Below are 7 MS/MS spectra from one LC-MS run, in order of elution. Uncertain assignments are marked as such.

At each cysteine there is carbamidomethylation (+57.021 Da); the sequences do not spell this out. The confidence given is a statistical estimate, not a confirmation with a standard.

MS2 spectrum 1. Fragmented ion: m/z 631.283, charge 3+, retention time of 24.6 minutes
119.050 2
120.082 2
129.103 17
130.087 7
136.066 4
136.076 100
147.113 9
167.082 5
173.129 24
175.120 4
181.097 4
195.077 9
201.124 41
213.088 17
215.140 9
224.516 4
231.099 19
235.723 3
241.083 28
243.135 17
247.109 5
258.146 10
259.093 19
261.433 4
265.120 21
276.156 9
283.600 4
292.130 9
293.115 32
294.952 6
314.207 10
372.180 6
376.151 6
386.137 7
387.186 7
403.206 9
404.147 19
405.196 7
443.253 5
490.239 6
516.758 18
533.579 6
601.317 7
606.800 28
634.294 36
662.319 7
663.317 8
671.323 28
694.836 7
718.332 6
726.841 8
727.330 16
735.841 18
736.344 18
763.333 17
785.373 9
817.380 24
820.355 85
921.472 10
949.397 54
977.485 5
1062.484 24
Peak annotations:
* 129.10 = y1-H2O
* 130.09 = y1-NH3
* 136.08 = immonium Y
* 147.11 = y1
* 215.14 = int(IE-CO)
* 231.10 = a2
* 241.08 = b2-H2O
* 243.14 = int(IE)
* 258.15 = y2-H2O
* 259.09 = b2
* 265.12 = int(EY-CO)
* 276.16 = y2
* 292.13 = int(YQ)
* 293.12 = int(EY)
* 372.18 = int(IEE)
* 387.19 = y3-H2O
* 404.15 = b3-H2O
* 405.20 = y3
* 516.76 = y8-NH3²⁺
* 601.32 = y5-CH4SO
* 606.80 = y9²⁺
* 662.32 = y10-H2O²⁺
* 671.32 = y10²⁺
* 726.84 = y11-H2O²⁺
* 727.33 = y11-NH3²⁺
* 735.84 = y11²⁺
* 736.34 = y11²⁺ isotope
* 785.37 = y12-CH4SO²⁺
* 817.38 = y12²⁺
* 921.47 = y7
What it could be:
1) EEYEEYQKQM(+15.99)IEEK (almost certain)
Modified residues: oxidation on M10 | Calculated monoisotopic mass: 1890.8193 Da | Explained intensity: 56% | Cleavages seen: 8 of 13 | Protein match: Complexin-4 (CPLX4, Q7Z7G2)

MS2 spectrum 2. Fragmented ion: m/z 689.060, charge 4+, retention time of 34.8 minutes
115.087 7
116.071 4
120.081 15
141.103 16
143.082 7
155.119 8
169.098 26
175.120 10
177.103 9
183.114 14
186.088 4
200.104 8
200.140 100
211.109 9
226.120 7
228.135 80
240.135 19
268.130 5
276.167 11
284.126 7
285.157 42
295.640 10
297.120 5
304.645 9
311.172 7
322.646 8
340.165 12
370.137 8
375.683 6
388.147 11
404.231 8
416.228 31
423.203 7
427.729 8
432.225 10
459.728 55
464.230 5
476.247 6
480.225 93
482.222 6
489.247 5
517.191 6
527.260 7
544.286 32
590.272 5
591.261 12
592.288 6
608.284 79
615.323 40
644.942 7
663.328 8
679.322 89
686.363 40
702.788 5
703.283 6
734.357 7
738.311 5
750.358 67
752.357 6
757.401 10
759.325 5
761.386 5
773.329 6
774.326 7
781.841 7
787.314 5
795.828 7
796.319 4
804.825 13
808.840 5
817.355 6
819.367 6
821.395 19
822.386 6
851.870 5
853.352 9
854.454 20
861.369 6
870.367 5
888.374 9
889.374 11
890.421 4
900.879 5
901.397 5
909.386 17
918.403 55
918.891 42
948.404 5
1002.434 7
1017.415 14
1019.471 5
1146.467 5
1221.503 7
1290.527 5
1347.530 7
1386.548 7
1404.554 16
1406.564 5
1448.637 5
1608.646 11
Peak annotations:
* 115.09 = int(AA-CO)
* 120.08 = immonium F
* 141.10 = int(PA-CO)
* 143.08 = int(AA)
* 169.10 = int(PA)
* 175.12 = y1
* 186.09 = int(QG)
* 200.10 = int(AQ)
* 200.14 = a2
* 211.11 = b2-NH3
* 228.14 = b2
* 240.14 = int(PAA)
* 268.13 = b3-NH3
* 276.17 = y2
* 284.13 = int(DPA)
* 285.16 = b3
* 295.64 = y5-H2O²⁺
* 304.65 = y5²⁺
* 311.17 = int(PAAA)
* 340.17 = y6²⁺
* 375.68 = y7²⁺
* 404.23 = a4
* 416.23 = y4-CH4SO
* 423.20 = y3
* 427.73 = y9-CH4SO²⁺
* 432.23 = b4
* 459.73 = y9²⁺
* 480.23 = y4
* 489.25 = b5
* 544.29 = y5-CH4SO
* 590.27 = y5-H2O
* 591.26 = y5-NH3
* 608.28 = y5
* 615.32 = y6-CH4SO
* 679.32 = y6
* 686.36 = y7-CH4SO
* 750.36 = y7
* 757.40 = y8-CH4SO
* 773.33 = b16-NH3²⁺
* 781.84 = b16²⁺
* 808.84 = b17-NH3²⁺
* 817.36 = b17²⁺
* 819.37 = b9
* 821.40 = y8
* 851.87 = b18-H2O²⁺
* 854.45 = y9-CH4SO
* 909.39 = b19-H2O²⁺
* 918.40 = prec³⁺
* 948.40 = b10
* 1002.43 = b21²⁺
* 1448.64 = b14
What it could be:
1) NLGFGGGSEENKEEGGASDPAAAQGM(+15.99)TR (almost certain)
Modified residues: oxidation on M26 | Calculated monoisotopic mass: 2752.1995 Da | Explained intensity: 75% | Cleavages seen: 18 of 27 | Protein match: Complexin-4 (CPLX4, Q7Z7G2)

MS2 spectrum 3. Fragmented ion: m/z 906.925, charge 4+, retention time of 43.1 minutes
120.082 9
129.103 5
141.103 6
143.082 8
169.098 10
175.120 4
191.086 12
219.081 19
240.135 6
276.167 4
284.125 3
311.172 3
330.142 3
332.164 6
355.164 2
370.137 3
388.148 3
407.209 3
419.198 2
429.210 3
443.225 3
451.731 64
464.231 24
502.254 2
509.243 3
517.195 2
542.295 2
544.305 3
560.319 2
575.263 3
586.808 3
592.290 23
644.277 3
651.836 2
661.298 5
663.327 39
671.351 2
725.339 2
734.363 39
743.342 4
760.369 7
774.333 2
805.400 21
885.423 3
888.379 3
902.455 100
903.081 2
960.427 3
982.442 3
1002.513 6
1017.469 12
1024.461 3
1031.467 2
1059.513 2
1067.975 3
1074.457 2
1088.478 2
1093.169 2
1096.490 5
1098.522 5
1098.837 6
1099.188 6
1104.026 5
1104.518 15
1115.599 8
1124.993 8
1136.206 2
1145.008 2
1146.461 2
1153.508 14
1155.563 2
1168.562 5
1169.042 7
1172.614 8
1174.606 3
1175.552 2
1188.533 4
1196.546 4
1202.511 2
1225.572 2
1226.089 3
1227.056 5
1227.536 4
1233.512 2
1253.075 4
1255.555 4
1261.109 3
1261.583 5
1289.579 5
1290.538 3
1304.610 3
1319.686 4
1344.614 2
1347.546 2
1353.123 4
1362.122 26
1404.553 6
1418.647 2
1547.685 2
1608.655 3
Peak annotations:
* 120.08 = immonium F
* 141.10 = int(PA-CO)
* 143.08 = int(AA)
* 169.10 = int(PA)
* 175.12 = y1
* 191.09 = a2
* 219.08 = b2
* 240.14 = int(PAA)
* 276.17 = y2
* 284.13 = int(DPA)
* 311.17 = int(PAAA)
* 330.14 = int(SNQ)
* 332.16 = b3
* 355.16 = int(DPAA)
* 407.21 = y3
* 419.20 = b4
* 429.21 = int(SNQV)
* 443.23 = y9-NH3²⁺
* 451.73 = y9²⁺
* 464.23 = y4
* 509.24 = y10²⁺
* 575.26 = y5-NH3
* 586.81 = b11²⁺
* 592.29 = y5
* 644.28 = b6-NH3
* 651.84 = b12-NH3²⁺
* 661.30 = b6
* 663.33 = y6
* 734.36 = y7
* 743.34 = b7-NH3
* 760.37 = b7
* 805.40 = y8
* 885.42 = y9-NH3
* 902.46 = y9
* 1002.51 = b9
* 1017.47 = y10
* 1024.46 = y20²⁺
* 1067.98 = y21²⁺
* 1096.49 = y22²⁺
* 1098.52 = y33³⁺
* 1104.03 = b21²⁺
* 1104.52 = y11
* 1115.60 = b10
* 1124.99 = y23²⁺
* 1136.21 = y34³⁺
* 1145.01 = y24-NH3²⁺
* 1153.51 = y24²⁺
* 1168.56 = b22²⁺
* 1172.61 = b11
* 1175.55 = y12
* 1188.53 = b23-NH3²⁺
* 1225.57 = b24²⁺
* 1227.06 = y25²⁺
* 1255.56 = y26²⁺
* 1289.58 = y14
* 1304.61 = b26²⁺
* 1319.69 = b12
* 1353.12 = b27-H2O²⁺
* 1362.12 = b27²⁺
* 1418.65 = y15
* 1547.69 = y16
What it could be:
1) SMISNQVKNLGFGGGSEENKEEGGASDPAAAQGMTR (almost certain)
Modified residues: none | Calculated monoisotopic mass: 3623.6580 Da | Explained intensity: 84% | Cleavages seen: 28 of 35 | Protein match: Complexin-4 (CPLX4, Q7Z7G2)

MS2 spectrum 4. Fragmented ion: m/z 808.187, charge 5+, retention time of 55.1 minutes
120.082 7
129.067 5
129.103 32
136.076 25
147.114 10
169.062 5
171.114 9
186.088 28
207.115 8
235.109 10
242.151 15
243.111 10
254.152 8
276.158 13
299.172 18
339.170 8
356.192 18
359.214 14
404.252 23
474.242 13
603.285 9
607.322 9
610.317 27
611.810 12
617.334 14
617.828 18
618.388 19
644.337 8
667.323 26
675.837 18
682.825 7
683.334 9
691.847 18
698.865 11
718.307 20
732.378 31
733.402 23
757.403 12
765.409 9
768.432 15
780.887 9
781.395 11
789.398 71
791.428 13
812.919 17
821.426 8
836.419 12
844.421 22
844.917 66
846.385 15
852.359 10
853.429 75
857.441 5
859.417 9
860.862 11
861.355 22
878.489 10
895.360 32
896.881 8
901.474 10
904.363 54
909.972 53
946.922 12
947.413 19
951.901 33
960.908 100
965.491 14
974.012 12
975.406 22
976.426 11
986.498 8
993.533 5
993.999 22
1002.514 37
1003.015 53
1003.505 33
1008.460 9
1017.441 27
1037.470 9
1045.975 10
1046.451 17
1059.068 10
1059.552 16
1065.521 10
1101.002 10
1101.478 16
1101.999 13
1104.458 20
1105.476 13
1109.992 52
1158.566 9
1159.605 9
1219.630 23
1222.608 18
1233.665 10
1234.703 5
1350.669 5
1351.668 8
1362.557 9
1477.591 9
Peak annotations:
* 129.10 = y1-H2O
* 147.11 = y1
* 171.11 = int(LG)
* 186.09 = int(GQ)
* 242.15 = int(QI)
* 243.11 = int(QN)
* 276.16 = y2
* 299.17 = int(LGQ)
* 359.21 = b3
* 404.25 = y3
* 474.24 = b4
* 603.29 = b5
* 611.81 = y10²⁺
* 618.39 = y5
* 667.32 = y11-NH3²⁺
* 675.84 = y11²⁺
* 718.31 = b6
* 732.38 = y12²⁺
* 733.40 = y6
* 757.40 = y13-CH4SO²⁺
* 780.89 = y13-NH3²⁺
* 781.40 = y13-NH3²⁺ isotope
* 789.40 = y13²⁺
* 821.43 = y14-CH4SO²⁺
* 844.42 = y14-H2O²⁺
* 844.92 = y14-NH3²⁺
* 846.39 = b7
* 853.43 = y14²⁺
* 860.86 = b14²⁺
* 895.36 = b15-H2O²⁺
* 901.47 = y15-NH3²⁺
* 904.36 = b15²⁺
* 909.97 = y15²⁺
* 951.90 = b16-H2O²⁺
* 960.91 = b16²⁺
* 965.49 = y16-NH3²⁺
* 974.01 = y16²⁺
* 975.41 = b8
* 994.00 = y17-NH3²⁺
* 1002.51 = y17²⁺
* 1003.02 = y17²⁺ isotope
* 1008.46 = b17-H2O²⁺
* 1017.44 = b17²⁺
* 1037.47 = b18-NH3²⁺
* 1045.98 = b18²⁺
* 1059.07 = y18²⁺
* 1101.00 = b19-H2O²⁺
* 1101.48 = b19-NH3²⁺
* 1104.46 = b9
* 1109.99 = b19²⁺
* 1222.61 = y10
* 1350.67 = y11
* 1362.56 = b11
* 1477.59 = b12
What it could be:
1) KMVDEDQEEEEDKDSILGQIQNLQNM(+15.99)DLDTIKEK (almost certain)
Modified residues: oxidation on M26 | Calculated monoisotopic mass: 4035.8777 Da | Explained intensity: 69% | Cleavages seen: 25 of 33 | Protein match: Complexin-4 (CPLX4, Q7Z7G2)

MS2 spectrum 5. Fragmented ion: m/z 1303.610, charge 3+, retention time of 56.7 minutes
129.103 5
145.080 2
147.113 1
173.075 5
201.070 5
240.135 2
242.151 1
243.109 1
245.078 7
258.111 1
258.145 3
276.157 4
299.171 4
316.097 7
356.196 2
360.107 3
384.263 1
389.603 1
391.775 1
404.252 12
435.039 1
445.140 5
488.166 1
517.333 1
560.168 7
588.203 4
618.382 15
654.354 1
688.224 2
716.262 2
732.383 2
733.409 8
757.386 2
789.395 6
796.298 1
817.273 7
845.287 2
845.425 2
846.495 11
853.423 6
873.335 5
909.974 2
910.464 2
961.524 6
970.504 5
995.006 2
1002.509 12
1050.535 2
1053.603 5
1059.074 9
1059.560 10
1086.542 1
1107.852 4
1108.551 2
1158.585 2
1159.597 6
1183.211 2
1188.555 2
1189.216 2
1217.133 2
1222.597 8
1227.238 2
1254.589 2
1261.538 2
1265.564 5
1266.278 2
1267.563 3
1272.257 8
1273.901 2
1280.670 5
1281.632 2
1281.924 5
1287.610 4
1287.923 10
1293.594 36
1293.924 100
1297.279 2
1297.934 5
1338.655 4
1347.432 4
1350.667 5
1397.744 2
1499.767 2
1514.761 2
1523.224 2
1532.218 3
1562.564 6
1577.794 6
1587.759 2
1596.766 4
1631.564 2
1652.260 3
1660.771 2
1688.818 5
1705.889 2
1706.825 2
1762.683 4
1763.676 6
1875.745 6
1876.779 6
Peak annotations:
* 129.10 = y1-H2O
* 147.11 = y1
* 258.15 = y2-H2O
* 276.16 = y2
* 299.17 = int(LGQ)
* 356.20 = int(IQN)
* 360.11 = int(DED)
* 404.25 = y3
* 488.17 = int(DEDQ)
* 517.33 = y4
* 618.38 = y5
* 732.38 = y12²⁺
* 733.41 = y6
* 789.40 = y13²⁺
* 846.50 = y7
* 853.42 = y14²⁺
* 909.97 = y15²⁺
* 961.52 = y8
* 970.50 = y17-CH4SO²⁺
* 1002.51 = y17²⁺
* 1050.54 = y18-NH3²⁺
* 1108.55 = y9
* 1188.56 = y30³⁺
* 1222.60 = y10
* 1280.67 = y22²⁺
* 1297.93 = prec-NH3³⁺
* 1350.67 = y11
* 1523.22 = y26-NH3²⁺
* 1577.79 = y13
* 1587.76 = y27-NH3²⁺
* 1688.82 = y14-NH3
What it could be:
1) MVDEDQEEEEDKDSILGQIQNLQNM(+15.99)DLDTIKEK (almost certain)
Modified residues: oxidation on M25 | Calculated monoisotopic mass: 3907.7827 Da | Explained intensity: 29% | Cleavages seen: 18 of 32 | Protein match: Complexin-4 (CPLX4, Q7Z7G2)

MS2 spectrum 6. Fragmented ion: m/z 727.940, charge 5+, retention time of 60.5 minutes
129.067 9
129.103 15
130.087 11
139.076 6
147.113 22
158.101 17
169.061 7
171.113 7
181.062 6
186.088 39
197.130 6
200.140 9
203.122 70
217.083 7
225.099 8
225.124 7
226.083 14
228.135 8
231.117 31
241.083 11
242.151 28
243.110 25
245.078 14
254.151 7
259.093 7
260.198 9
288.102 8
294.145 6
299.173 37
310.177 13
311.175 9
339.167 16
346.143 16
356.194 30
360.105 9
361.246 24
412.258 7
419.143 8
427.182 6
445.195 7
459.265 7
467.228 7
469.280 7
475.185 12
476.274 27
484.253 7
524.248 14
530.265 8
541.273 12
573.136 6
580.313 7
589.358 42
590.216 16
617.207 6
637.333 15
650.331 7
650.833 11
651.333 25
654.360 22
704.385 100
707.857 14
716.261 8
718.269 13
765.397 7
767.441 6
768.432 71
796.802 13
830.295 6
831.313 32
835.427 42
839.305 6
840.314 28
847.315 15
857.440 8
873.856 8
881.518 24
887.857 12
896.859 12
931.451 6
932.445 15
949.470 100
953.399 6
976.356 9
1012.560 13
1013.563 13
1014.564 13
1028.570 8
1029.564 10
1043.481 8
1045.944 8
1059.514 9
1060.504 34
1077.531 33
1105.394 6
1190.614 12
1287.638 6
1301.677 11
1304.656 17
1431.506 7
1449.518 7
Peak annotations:
* 129.10 = y1-H2O
* 130.09 = y1-NH3
* 147.11 = y1
* 171.11 = int(LG)
* 186.09 = int(GQ)
* 200.14 = int(NL-CO)
* 203.12 = a2
* 217.08 = int(DT)
* 228.14 = int(NL)
* 231.12 = b2
* 241.08 = int(EE-H2O)
* 242.15 = int(QI)
* 243.11 = int(QN)
* 245.08 = int(DE)
* 259.09 = int(EE)
* 260.20 = y2
* 299.17 = int(LGQ)
* 346.14 = b3
* 356.19 = int(IQN)
* 360.11 = int(DED)
* 361.25 = y3
* 412.26 = int(ILGQ)
* 445.20 = int(DLDT)
* 469.28 = int(IQNL)
* 475.19 = b4
* 476.27 = y4
* 484.25 = int(QIQN)
* 530.27 = y9-H2O²⁺
* 589.36 = y5
* 590.22 = b5
* 704.39 = y6
* 707.86 = y12-H2O²⁺
* 718.27 = b6
* 796.80 = b13²⁺
* 830.30 = b7-NH3
* 831.31 = b14-H2O²⁺
* 835.43 = y7
* 840.31 = b14²⁺
* 847.32 = b7
* 887.86 = b15-H2O²⁺
* 896.86 = b15²⁺
* 931.45 = y8-H2O
* 932.45 = y8-NH3
* 949.47 = y8
* 953.40 = b16²⁺
* 976.36 = b8
* 1045.94 = b18²⁺
* 1059.51 = y9-H2O
* 1060.50 = y9-NH3
* 1077.53 = y9
* 1105.39 = b9
* 1190.61 = y10
* 1287.64 = y11-NH3
* 1304.66 = y11
What it could be:
1) MVDEDQEEEEDKDSILGQIQNLQNMDLDTIK (almost certain)
Modified residues: none | Calculated monoisotopic mass: 3634.6502 Da | Explained intensity: 68% | Cleavages seen: 24 of 30 | Protein match: Complexin-4 (CPLX4, Q7Z7G2)

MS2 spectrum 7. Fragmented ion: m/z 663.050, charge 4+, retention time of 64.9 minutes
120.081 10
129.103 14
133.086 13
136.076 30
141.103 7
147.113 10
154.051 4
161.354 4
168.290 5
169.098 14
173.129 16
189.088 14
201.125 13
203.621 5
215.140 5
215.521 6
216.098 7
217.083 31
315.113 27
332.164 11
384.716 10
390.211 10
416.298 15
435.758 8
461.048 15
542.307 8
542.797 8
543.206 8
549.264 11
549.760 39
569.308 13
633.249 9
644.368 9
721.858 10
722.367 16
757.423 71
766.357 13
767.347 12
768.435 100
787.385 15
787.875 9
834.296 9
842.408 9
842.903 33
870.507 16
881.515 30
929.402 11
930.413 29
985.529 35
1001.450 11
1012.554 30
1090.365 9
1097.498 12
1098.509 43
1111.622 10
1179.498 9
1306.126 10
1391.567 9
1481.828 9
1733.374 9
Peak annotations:
* 129.10 = y1-H2O
* 147.11 = y1
* 189.09 = a2
* 217.08 = b2
* 416.30 = y3
* 435.76 = y7²⁺
* 542.80 = y9²⁺
* 721.86 = y13²⁺
* 757.42 = y6
* 787.39 = y14²⁺
* 834.30 = b7
* 842.90 = y15-H2O²⁺
* 870.51 = y7
* 985.53 = y8
What it could be:
1) SEMDENQIQ(+0.98)MAGDDVDLPEDLRK (more likely than not)
2) SEMDEN(+0.98)QIQMAGDDVDLPEDLRK (less likely)
3) SEMDENQ(+0.98)IQMAGDDVDLPEDLRK (less likely)
4) SEMDENQIQMAGDDVDLPEDLRK isolated at M+1 (less likely)
Protein match: Complexin-4 (CPLX4, Q7Z7G2)

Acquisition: The material is from Homo sapiens. Digestion of the proteins employed trypsin. Fragmentation: HCD.